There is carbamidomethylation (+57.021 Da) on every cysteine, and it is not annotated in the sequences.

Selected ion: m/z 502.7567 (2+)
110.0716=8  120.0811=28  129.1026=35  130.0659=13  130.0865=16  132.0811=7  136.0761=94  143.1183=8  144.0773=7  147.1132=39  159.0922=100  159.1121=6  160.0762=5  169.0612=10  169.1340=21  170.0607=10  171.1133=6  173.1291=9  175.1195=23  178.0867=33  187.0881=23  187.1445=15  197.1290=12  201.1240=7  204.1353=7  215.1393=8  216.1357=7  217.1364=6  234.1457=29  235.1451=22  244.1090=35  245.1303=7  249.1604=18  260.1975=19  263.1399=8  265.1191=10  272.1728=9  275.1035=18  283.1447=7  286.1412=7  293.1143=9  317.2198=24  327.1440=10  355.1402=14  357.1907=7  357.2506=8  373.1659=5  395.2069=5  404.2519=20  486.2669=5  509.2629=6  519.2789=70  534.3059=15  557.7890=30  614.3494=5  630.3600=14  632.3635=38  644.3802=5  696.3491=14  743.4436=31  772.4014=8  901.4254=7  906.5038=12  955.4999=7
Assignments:
mz,ion
129.1026,y1-H2O
130.0865,y1-NH3
147.1132,y1
159.0922,imm(W)
169.0612,b2-H2O
216.1357,y2-H2O
234.1457,y2
286.1412,internal LN[+0.9840]G
355.1402,b3-H2O
357.1907,internal GWL
404.2519,y4
519.2789,y5
614.3494,y6-H2O
632.3635,y6
Rank 1: EGWLN[+0.9840]GLSK [high, 99%]
PTMs: deamidation on N5
Formula: C45H69N11O15
Share of listed intensity explained: 35%
Bond coverage: 5 of 8
Stretches of unproven order: E1-W3, G6-L7

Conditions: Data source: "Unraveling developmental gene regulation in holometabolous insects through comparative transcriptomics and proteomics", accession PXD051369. Origin (species): Bombyx mori. Recorded for this sample: material: whole animal; time: pupa, day 3 post-pupation; stage: pupa. Enzyme used for proteolysis: trypsin. Spectra were recorded on Orbitrap Exploris 480 using HCD fragmentation.